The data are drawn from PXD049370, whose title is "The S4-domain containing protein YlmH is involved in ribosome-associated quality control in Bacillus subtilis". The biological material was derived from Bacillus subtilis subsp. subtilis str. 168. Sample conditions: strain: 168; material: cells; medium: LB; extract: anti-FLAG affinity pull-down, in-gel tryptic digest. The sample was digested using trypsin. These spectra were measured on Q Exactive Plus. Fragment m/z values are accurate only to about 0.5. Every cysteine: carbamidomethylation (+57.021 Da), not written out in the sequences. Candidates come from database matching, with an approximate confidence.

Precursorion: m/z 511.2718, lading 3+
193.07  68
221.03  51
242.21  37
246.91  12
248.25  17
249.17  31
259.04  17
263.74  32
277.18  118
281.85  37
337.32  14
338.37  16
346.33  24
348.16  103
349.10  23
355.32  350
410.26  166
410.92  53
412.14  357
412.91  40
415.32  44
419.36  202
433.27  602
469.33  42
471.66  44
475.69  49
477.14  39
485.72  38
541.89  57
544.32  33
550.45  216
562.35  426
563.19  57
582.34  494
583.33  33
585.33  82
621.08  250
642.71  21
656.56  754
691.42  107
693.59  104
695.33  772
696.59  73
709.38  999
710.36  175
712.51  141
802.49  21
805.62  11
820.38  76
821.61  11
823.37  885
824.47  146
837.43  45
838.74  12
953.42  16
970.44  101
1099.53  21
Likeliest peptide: IPEELLQFEGQTK (0.99)
Precursor mass error: +0.4 ppm | Matched intensity: 77% | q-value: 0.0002 | Protein match: DNA topoisomerase 4 subunit B (parE, Q59192) | Position in protein: 328-340 | Species: Bacillus subtilis | Order taken from the database: I1-E4, G10-Q11
Fragment ions:
* 709.38 = y6
* 823.37 = b7
* 695.33 = b6
* 433.27 = y4
* 582.34 = b5
* 562.35 = y5
* 412.14 = b7++
* 355.32 = y6++
* 550.45 = b9++
* 419.36 = y7++
* 710.36 = y6 13C
* 410.26 = y7-H2O++
* 824.47 = b7 13C
* 691.42 = y6-H2O
* 693.59 = b12++
* 348.16 = b6++
* 970.44 = b8
* 820.38 = y7-NH3
* 193.07 = b2-H2O
* 563.19 = y5 13C
* 475.69 = y8++
* 837.43 = y7
* 415.32 = y4-H2O
* 469.33 = b4
* 485.72 = b8++
* 281.85 = y5++
* 583.33 = b5 13C
* 544.32 = y5-H2O
* 346.33 = y6-H2O++
* 1099.53 = b9
* 248.25 = y2